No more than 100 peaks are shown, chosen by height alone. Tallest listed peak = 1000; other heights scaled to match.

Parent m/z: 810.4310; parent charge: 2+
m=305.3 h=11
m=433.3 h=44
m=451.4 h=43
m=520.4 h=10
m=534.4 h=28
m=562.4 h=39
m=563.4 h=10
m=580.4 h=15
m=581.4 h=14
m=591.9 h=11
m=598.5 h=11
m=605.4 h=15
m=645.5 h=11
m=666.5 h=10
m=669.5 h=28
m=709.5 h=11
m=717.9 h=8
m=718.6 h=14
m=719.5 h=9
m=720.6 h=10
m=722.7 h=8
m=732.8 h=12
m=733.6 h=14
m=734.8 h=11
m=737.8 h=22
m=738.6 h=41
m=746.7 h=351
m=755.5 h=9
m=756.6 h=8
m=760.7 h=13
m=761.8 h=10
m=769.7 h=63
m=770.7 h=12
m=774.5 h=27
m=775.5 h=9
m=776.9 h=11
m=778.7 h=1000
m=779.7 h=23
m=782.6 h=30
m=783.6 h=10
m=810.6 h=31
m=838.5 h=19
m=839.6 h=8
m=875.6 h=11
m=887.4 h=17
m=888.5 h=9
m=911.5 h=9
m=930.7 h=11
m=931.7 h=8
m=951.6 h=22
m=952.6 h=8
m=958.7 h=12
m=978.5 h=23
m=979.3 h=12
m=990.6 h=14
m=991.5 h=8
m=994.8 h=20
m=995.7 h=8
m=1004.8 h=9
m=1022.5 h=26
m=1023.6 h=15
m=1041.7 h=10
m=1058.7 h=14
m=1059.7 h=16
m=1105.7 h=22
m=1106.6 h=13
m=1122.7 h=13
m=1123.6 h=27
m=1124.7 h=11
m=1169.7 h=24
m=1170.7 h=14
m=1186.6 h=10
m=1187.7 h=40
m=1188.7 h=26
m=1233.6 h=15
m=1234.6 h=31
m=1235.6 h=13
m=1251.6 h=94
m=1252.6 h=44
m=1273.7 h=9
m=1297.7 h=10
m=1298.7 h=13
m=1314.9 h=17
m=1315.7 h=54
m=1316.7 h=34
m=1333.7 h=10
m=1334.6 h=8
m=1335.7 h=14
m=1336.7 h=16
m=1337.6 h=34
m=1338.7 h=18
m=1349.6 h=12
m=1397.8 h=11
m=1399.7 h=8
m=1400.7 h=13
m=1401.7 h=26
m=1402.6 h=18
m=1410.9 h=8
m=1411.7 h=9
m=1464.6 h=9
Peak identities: 451.4 y1, 1187.7 y7, 562.4 b2, 782.6 y4, 534.4 a2, 669.5 y3, 1022.5 b6, 1188.7 y7 isotope, 951.6 b5, 1023.6 b6 isotope, 563.4 b2 isotope, 783.6 y4 isotope, 952.6 b5 isotope
ID: [iTRAQ8plex]-QEM[Oxidation]ELAM[Oxidation]K[iTRAQ8plex]
How sure: 0.90
Close rivals: none
Mods: an iTRAQ 8-plex tag on the N-terminus, oxidation on M3, oxidation on M7 and an iTRAQ 8-plex tag on K8; Elemental formula: C54[13C]14H118N16[15N]2O22S2; Calculated monoisotopic mass: 1618.8520 Da; Share of listed intensity explained: 10%; Backbone bonds with an ion: 6 of 7; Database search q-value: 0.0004; Precursor neutral mass: 1618.847 Da; Order taken from the database: M3-E4

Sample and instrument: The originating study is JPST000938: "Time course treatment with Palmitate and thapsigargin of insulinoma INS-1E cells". Taxon: Rattus rattus. Sample conditions: material: INS-1E insulinoma cells; strain: INS-1E. Protease used: trypsin. Precursors were fragmented using CID; instrument: LTQ Orbitrap Velos. Fragments were measured at unit resolution, so match them within 0.5 m/z.